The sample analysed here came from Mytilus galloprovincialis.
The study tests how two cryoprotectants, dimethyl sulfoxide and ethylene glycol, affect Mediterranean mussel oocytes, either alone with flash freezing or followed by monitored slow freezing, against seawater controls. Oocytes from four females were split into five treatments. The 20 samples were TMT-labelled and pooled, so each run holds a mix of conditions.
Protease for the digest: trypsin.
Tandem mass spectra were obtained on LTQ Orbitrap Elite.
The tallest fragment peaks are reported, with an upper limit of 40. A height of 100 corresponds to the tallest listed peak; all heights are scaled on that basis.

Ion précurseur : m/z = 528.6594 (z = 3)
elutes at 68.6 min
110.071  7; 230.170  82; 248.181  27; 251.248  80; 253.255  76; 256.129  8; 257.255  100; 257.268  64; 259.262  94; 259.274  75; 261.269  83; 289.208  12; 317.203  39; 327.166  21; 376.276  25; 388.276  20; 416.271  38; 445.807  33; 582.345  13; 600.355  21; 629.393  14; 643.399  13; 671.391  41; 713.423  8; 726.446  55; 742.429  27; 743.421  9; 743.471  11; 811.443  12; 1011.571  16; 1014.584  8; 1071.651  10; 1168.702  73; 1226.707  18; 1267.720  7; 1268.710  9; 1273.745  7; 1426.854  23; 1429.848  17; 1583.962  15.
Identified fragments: 230.170 is tag ion, 1168.702 is y9, 726.446 is y4-NH3, 671.391 is b5, 317.203 is b1, 416.271 is b2, 742.429 is b6, 376.276 is y1, 600.355 is b4, 327.166 is int(PSAA), 388.276 is a2, 1583.962 is prec, 629.393 is y3-NH3, 643.399 is a5, 582.345 is b4-H2O, 289.208 is a1, 743.471 is y4, 1071.651 is y8, 256.129 is int(PSA)
Plausible peptides:
1) [+229.1629]-SVPSAAVPNRK[+229.1629] - near certain, 99%
Mods: a TMT 6/10/11-plex tag on the N-terminus and a TMT 6/10/11-plex tag on K11
Molecular formula: C64[13C]8H124N18[15N]2O19
Monoisotopic mass: 1582.9561 Da
Backbone bonds with an ion: 8 of 10
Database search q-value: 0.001
Protein match: Uncharacterized protein (MGAL_10B060635, A0A8B6GB76)
Taxon: Mytilus galloprovincialis
Neutral mass: 1582.956 Da
Cleavage: one end was not made by the enzyme
Order not fixed by the main ion series: P8-R10